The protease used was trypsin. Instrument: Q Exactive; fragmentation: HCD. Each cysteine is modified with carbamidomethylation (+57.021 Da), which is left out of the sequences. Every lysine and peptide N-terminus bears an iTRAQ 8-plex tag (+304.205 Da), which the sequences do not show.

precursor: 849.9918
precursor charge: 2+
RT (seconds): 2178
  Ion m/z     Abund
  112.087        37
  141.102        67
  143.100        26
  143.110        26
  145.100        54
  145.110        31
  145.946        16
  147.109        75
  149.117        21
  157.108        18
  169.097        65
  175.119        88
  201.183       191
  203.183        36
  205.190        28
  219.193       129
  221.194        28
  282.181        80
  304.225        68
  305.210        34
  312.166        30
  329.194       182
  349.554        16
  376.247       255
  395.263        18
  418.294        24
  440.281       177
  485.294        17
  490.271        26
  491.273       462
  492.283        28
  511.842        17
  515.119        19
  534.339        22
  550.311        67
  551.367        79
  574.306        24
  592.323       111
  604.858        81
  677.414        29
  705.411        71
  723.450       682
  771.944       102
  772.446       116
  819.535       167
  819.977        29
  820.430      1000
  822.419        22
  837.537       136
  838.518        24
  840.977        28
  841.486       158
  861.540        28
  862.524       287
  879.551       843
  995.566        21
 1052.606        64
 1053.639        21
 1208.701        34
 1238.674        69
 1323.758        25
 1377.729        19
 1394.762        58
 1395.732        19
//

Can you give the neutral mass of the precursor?
The value is 1697.969 Da, the product of (m/z − 1.00728) and 2.

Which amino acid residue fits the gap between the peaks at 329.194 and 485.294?
Here the gap is 156.100, a match for arginine (R) with its residue mass of 156.101.

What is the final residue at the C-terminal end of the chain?
That is arginine (R).

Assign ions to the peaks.
175.119 y1+ +R, 329.194 y3+ +PG, 485.294 y4+ +R, 879.551 y8+, 440.281 y8++, 1208.701 y11+ +TLD, 604.858 y11++, 1323.758 y12+ +D, 376.247 b1+ +A, 491.273 b2+ +D, 592.323 b3+ +T, 705.411 b4+ +L, 820.430 b5+ +D, 157.108 y1-H2O+, 312.166 y3-NH3+, 862.524 y8-NH3+, 574.306 b3-H2O+, 677.414 a4+, 840.977 parent-H2O++, 841.486 parent-NH3++, 141.102 int. PA-CO, 169.097 int. PA, 282.181 int. PAL, 395.263 int. PALL, 551.367 int. PALLR, 112.087 imm. R-NH3, 305.210 intact tag

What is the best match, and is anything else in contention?
ADTLDPALLRPGR
Probability correct: 0.99
Not ruled out: nothing close

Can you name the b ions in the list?
b1, b2, b3, b4 and b5.

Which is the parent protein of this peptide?
AAA+ ATPase domain-containing protein (PCOR1329_LOCUS32824, A0ABN9SV23, Prorocentrum cordatum), residues 292 to 304.